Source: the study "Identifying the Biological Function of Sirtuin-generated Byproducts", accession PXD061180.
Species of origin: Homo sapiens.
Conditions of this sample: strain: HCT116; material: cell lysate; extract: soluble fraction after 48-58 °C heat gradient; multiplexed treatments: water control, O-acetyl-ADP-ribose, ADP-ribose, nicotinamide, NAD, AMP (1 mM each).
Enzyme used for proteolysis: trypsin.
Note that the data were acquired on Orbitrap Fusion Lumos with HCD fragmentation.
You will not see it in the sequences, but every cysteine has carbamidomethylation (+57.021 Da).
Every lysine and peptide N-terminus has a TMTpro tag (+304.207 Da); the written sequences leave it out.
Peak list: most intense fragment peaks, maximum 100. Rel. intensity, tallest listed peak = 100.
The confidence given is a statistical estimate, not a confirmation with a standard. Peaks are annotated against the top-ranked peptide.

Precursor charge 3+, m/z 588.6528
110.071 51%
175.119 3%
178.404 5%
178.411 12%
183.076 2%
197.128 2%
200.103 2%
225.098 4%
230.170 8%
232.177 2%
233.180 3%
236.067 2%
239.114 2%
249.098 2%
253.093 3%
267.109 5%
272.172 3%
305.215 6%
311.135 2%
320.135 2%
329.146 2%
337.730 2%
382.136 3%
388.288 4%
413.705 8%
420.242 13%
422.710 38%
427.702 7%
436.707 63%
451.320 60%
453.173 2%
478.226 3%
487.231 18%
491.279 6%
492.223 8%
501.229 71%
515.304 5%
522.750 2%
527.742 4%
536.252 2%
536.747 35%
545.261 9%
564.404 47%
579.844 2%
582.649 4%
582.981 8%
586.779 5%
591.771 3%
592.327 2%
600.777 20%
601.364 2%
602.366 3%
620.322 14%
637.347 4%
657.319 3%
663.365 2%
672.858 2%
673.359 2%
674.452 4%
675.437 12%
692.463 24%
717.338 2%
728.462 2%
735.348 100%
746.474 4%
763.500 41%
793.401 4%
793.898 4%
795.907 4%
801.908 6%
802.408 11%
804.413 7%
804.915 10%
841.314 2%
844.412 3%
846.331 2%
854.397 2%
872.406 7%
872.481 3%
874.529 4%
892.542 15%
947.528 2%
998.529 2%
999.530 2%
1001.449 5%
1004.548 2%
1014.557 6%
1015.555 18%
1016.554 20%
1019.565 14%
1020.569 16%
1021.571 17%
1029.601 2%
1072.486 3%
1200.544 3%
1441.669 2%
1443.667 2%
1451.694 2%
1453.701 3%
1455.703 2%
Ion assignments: 110.071 = H immonium | 200.103 = int. AQ | 225.098 = int. N[Deamidated]H-CO | 239.114 = int. HE-CO | 249.098 = int. HE-H2O | 253.093 = int. N[Deamidated]H | 267.109 = int. HE | 305.215 = cleaved tag | 311.135 = int. EAQ-H2O | 329.146 = int. EAQ | 382.136 = int. EN[Deamidated]H | 420.242 = b1 | 427.702 = b5-H2O++ | 436.707 = b5++ | 451.320 = y1 | 453.173 = int. AEN[Deamidated]H | 491.279 = b2 | 492.223 = b6-H2O++ | 501.229 = b6++ | 515.304 = y6++ | 527.742 = b7-H2O++ | 536.747 = b7++ | 564.404 = y2 | 582.649 = p-H2O+++ | 582.981 = p-NH3+++ | 591.771 = b8-H2O++ | 592.327 = a3 | 600.777 = b8++ | 620.322 = b3 | 657.319 = b9++ | 672.858 = y9++ | 673.359 = y9++ isotope | 674.452 = y3-H2O | 675.437 = y3-NH3 | 692.463 = y3 | 717.338 = b4-H2O | 735.348 = b4 | 746.474 = y4-NH3 | 763.500 = y4 | 844.412 = a5 | 854.397 = b5-H2O | 872.406 = b5 | 874.529 = y5-H2O | 892.542 = y5 | 1001.449 = b6 | 1029.601 = y6 | 1072.486 = b7 | 1200.544 = b8
Proposed sequence: DAEN[Deamidated]HEAQLK (confidence 99%)
Modifications: deamidation on N4
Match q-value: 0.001
Organism: Homo sapiens
Residues the ladder does not order: none